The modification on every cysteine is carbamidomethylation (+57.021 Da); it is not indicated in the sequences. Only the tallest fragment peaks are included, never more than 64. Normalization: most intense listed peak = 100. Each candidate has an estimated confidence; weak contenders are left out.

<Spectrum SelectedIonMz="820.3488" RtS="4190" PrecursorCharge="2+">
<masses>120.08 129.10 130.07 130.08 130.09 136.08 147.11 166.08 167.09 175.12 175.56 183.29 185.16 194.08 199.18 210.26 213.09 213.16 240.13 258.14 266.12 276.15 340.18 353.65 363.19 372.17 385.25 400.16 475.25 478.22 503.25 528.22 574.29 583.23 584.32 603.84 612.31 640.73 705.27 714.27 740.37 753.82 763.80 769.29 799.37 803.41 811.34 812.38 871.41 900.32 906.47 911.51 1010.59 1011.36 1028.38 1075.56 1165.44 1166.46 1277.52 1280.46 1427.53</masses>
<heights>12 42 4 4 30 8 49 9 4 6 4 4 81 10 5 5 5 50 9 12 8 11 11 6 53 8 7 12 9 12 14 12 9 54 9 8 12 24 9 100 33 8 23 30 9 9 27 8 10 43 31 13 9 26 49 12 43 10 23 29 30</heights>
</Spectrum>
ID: LVFDHQMCMDSEK - 0.99
Elemental formula: C68H106N18O23S3
Error: -0.6 ppm
Share of listed intensity explained: 79%
Cleavages seen: 11 of 12
Protein match: Muskelin (MKLN1, Q9UL63)
Residues: 386-398
Organism: Homo sapiens
Measured neutral mass: 1638.683 Da
Residues whose order the peaks leave open: C8-M9
What each peak is: immonium F 120.08 | y1-H2O 129.10 | y1-NH3 130.09 | y1 147.11 | a2 185.16 | b2 213.16 | y2-H2O 258.14 | internal-HQ 266.12 | y2 276.15 | y3 363.19 | internal-FDH 400.16 | b4 475.25 | y4 478.22 | internal-FDHQ 528.22 | y9^2+ 583.23 | a5 584.32 | b5 612.31 | y10^2+ 640.73 | y11-H2O^2+ 705.27 | y11^2+ 714.27 | b6 740.37 | y12^2+ 763.80 | y6 769.29 | parent-H2O^2+ 811.34 | b7 871.41 | y7 900.32 | y8-NH3 1011.36 | y8 1028.38 | y9 1165.44 | b10 1277.52 | y10 1280.46 | y11 1427.53

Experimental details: The biological source of the sample is Homo sapiens. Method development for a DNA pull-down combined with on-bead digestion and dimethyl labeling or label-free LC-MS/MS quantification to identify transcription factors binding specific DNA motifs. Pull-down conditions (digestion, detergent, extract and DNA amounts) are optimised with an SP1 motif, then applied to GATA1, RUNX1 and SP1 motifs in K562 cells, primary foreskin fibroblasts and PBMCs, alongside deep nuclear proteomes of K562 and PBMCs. Recorded for this sample: strain: K562; treatment: none (nuclear proteome); extract: nuclear extract, FASP digest; method: label-free, SAX fractionation; fraction: SAX pH 6. The proteins underwent trypsin digestion. Which fragmentation method? HCD.